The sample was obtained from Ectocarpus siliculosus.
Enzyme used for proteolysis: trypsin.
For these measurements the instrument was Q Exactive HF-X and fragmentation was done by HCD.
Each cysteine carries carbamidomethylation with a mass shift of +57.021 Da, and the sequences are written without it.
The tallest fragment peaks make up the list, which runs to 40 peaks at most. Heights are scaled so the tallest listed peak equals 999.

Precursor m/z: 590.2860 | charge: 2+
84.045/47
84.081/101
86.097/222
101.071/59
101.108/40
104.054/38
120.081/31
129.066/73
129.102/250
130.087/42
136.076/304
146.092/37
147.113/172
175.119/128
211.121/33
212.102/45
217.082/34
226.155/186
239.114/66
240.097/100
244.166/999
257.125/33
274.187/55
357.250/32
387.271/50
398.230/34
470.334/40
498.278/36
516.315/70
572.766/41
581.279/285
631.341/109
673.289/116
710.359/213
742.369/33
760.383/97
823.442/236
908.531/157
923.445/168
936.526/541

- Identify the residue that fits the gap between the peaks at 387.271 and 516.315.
  With a residue mass of 129.043, glutamate (E) matches the gap of 129.044.

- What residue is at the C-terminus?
  Arginine, symbol R.

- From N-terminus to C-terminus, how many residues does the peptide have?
  Length: 9 residues.

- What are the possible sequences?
  QQYEDEIVR
Conf.: confident, 99%

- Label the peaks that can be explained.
  136.076 Y immonium; 581.279 parent-H2O++; 86.097 L/I immonium; 923.445 y7+; 175.119 y1+; 631.341 y5+; 240.097 b2-NH3+; 760.383 y6+; 516.315 y4+; 239.114 b2-H2O+; 101.071 a1+; 274.187 y2+; 387.271 y3+; 84.045 E-H2O immonium; 257.125 b2+; 742.369 y6-H2O+
Probably mixed in: AGVNRPDLLPK, charge 2, m/z 590.35; its peaks: 129.066 b2+; 147.113 y1+; 244.166 y2+; 357.250 y3+; 470.334 y4+; 498.278 b5+; 710.359 b7+; 823.442 b8+; 936.526 b9+